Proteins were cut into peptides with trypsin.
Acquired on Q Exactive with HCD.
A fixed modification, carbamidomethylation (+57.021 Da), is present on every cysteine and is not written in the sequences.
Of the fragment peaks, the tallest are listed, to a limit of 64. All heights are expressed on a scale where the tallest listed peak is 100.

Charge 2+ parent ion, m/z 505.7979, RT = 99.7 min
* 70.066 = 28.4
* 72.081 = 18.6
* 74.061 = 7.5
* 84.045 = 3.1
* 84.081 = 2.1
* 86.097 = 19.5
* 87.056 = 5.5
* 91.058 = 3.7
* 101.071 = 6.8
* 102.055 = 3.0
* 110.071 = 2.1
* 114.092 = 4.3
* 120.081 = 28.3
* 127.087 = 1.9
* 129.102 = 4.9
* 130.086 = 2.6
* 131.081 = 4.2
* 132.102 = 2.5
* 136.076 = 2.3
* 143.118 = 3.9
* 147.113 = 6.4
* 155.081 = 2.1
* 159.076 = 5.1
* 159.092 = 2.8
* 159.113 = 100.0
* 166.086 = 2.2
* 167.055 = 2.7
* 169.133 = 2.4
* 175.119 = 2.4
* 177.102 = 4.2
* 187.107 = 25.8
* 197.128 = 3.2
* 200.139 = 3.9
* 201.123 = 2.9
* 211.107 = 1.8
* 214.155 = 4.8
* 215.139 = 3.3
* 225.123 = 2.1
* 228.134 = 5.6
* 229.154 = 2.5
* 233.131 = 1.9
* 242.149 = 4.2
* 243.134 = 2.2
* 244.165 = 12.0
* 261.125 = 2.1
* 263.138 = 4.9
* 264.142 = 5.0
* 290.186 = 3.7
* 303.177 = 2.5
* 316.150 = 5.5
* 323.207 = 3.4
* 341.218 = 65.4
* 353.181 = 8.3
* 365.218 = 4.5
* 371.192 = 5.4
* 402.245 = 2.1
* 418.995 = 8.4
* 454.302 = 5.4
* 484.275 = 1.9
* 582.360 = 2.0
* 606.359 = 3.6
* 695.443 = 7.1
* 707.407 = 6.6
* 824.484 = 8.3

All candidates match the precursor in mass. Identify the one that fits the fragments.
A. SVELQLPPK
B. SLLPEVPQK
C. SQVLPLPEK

A = SVELQLPPK. Matches (b and y ions) = 9 for A, 2 for B and 1 for C.

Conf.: 99%
Fragment ions: 70.066 is immonium P | 72.081 is immonium V | 84.045 is immonium E-H2O | 84.081 is immonium K-NH3 | 86.097 is immonium L/I | 101.071 is immonium Q | 102.055 is immonium E | 129.102 is y1-H2O | 130.086 is y1-NH3 | 147.113 is y1 | 159.113 is a2 | 187.107 is b2 | 214.155 is internal LQ-CO | 215.139 is internal EL-CO | 225.123 is internal EL-H2O | 242.149 is internal LQ | 243.134 is internal EL | 244.165 is y2 | 316.150 is b3 | 323.207 is y3-H2O | 341.218 is y3 | 353.181 is internal ELQ-H2O | 371.192 is internal ELQ | 454.302 is y4 | 484.275 is internal ELQL | 582.360 is y5 | 695.443 is y6 | 824.484 is y7